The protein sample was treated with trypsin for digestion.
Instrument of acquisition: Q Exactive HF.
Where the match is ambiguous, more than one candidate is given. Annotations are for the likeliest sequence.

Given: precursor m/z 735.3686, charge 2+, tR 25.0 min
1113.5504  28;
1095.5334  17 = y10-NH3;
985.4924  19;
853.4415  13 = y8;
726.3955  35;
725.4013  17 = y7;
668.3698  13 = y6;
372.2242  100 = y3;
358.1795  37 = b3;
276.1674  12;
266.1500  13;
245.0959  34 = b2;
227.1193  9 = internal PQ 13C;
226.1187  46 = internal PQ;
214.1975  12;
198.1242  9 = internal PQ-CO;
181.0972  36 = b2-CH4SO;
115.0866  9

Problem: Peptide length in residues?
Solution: It has 13 residues.

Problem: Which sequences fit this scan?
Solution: M[Oxidation]PLQMQGPQAPQK
Probability correct: 99%

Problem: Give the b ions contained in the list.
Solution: b2 and b3.